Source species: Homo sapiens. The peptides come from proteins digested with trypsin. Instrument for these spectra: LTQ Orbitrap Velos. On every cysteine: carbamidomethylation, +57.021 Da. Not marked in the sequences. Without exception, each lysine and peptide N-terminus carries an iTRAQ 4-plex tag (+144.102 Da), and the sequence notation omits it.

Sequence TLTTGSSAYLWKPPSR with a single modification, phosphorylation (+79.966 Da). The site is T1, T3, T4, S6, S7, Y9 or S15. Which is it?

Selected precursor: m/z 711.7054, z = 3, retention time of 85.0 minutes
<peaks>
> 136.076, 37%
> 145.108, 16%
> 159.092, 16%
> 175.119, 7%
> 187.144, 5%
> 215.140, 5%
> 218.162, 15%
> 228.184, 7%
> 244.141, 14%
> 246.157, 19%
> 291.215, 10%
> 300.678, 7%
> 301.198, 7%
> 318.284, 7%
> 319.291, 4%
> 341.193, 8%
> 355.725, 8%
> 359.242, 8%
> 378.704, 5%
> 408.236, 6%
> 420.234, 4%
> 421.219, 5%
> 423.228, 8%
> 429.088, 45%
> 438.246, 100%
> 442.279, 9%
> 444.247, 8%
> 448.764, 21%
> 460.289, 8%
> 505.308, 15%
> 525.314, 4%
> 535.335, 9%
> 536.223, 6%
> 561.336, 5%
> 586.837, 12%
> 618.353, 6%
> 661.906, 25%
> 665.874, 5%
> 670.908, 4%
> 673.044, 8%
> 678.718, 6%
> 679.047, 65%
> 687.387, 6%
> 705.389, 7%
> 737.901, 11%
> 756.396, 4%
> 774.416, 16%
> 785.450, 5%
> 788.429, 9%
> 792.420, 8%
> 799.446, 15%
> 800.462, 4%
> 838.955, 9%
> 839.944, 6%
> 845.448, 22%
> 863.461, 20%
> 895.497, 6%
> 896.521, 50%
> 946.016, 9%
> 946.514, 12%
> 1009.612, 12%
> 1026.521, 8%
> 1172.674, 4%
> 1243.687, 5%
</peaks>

The evidence from y4 at 536.223, b12++ at 799.446 and b9 at 1026.521 fits S15 and not Y9. The assignment to S15 agrees with b7 at 792.420, b12++ at 799.446 and b8 at 863.461, while the assignment to S7 does not. A fit to b7 at 792.420, b12++ at 799.446 and b8 at 863.461 is obtained with S15 and not with S6. The modified residue is S15: TLTTGSSAYLWKPPS[Phospho]R.

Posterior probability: 0.99
Labelled peaks:
136.08 immonium Y
145.11 tag ion
159.09 immonium W
175.12 y1
187.14 internal LT-CO
215.14 internal LT
218.16 a1
244.14 y2-H3PO4
246.16 b1
341.19 y3-H3PO4
355.73 y5-H3PO4++
359.24 b2
438.25 y4-H3PO4
442.28 b3-H2O
448.76 y6-H3PO4++
460.29 b3
505.31 y7-H3PO4++
536.22 y4
561.34 b4
586.84 y8-H3PO4++
618.35 b5
665.87 y10-H3PO4++
679.05 parent-H3PO4+++
687.39 b6-H2O
705.39 b6
737.90 y12-H3PO4++
774.42 b7-H2O
788.43 y13-H3PO4++
792.42 b7
799.45 b12++
845.45 b8-H2O
863.46 b8
895.50 y15-H3PO4++
1009.61 y7-H3PO4
1026.52 b9
1172.67 y8-H3PO4